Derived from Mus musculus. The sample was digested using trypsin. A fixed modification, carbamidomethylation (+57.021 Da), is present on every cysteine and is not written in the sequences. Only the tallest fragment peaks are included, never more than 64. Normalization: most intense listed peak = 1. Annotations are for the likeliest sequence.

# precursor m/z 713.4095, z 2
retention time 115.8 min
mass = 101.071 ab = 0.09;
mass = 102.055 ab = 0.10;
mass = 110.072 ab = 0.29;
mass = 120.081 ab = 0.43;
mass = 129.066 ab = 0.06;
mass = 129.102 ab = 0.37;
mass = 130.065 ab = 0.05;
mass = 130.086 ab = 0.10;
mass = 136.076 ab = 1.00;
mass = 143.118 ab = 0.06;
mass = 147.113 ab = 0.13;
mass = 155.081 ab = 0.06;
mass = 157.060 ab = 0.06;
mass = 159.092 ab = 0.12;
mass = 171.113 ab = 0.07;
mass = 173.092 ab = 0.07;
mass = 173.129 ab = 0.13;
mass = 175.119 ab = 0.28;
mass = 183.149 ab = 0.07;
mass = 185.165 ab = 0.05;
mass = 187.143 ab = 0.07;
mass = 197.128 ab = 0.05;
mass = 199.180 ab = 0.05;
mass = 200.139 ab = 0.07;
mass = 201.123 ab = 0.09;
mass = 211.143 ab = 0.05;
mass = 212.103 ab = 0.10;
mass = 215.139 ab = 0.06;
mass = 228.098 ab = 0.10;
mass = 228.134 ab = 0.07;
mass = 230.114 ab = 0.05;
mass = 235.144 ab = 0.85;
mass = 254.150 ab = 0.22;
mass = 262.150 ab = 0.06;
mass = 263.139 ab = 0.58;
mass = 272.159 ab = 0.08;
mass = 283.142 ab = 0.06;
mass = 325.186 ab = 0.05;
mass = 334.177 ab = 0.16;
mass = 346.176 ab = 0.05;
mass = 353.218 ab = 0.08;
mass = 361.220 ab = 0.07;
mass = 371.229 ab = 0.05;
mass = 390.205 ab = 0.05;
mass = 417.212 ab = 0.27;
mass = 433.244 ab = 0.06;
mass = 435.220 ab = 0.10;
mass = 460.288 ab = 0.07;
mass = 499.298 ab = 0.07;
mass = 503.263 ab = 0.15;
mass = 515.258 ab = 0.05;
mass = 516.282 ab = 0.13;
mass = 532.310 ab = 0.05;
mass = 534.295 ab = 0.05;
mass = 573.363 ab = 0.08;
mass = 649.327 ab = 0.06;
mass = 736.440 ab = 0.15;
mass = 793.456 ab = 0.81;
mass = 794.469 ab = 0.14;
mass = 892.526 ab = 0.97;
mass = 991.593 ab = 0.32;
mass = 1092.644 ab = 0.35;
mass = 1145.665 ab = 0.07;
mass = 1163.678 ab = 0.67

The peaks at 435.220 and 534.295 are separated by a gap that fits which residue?
They sit 99.075 apart, and that matches valine (V) (residue mass 99.068).

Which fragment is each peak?
y1+ +R: 175.12
y2+ +S: 262.15
y3+ +V: 361.22
y4+ +V: 460.29
y6+ +YL: 736.44
y7+ +G: 793.46
y8+ +V: 892.53
y9+ +V: 991.59
y10+ +T: 1092.64
y11+ +A: 1163.68
b2+ +YV: 263.14
b3+ +A: 334.18
b4+ +T: 435.22
b5+ +V: 534.30
y11-H2O+: 1145.67
b4-H2O+: 417.21
b5-H2O+: 516.28
a2+: 235.14
internal VA-CO: 143.12
internal AT-H2O: 155.08
internal VA: 171.11
internal AT: 173.09
internal TV-CO: 173.13
internal TV: 201.12
internal VAT-H2O: 254.15
internal VAT: 272.16
internal VATV: 371.23
internal VGYL: 433.24
imm. Y: 136.08

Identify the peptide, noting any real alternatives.
1. YVATVVGYLVVSR	near certain, 99%

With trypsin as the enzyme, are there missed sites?
No, none.

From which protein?
ATP-binding cassette sub-family D member 3 (Abcd3, P55096), residues 323 to 335.